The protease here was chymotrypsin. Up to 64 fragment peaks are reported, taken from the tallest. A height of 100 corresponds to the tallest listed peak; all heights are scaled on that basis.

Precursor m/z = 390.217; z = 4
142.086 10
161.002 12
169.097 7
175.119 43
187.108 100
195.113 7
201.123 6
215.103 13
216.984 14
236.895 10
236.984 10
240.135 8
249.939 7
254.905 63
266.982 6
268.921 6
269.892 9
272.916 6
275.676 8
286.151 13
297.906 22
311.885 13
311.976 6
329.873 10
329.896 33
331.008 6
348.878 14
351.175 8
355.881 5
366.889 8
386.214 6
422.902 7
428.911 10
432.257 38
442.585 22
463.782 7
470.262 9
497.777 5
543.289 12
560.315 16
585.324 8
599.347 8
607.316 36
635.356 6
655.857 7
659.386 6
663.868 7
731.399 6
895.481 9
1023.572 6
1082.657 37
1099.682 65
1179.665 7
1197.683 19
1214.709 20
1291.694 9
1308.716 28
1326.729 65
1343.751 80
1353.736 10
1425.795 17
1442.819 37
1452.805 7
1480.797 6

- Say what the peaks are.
  m/z 175.119: y1
m/z 187.108: a2
m/z 215.103: b2
m/z 286.151: y2-H2O
m/z 432.257: y3
m/z 463.782: y7-NH3++
m/z 543.289: y4-NH3
m/z 560.315: y4
m/z 599.347: y9-NH3++
m/z 659.386: y5
m/z 663.868: y10-NH3++
m/z 1082.657: y8-NH3
m/z 1099.682: y8
m/z 1197.683: y9-NH3
m/z 1214.709: y9
m/z 1326.729: y10-NH3
m/z 1343.751: y10
m/z 1425.795: y11-NH3
m/z 1442.819: y11

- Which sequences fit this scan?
  DVEDRRKVQKER
Confidence: 99%

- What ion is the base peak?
  The identity of the m/z 187.108 peak is a2: the first 2 residues (DV), charge 1+, minus CO.

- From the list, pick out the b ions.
  b2.

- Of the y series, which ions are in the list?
  y1, y3, y4, y5, y8, y9, y10 and y11.

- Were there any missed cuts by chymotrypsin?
  The peptide contains none.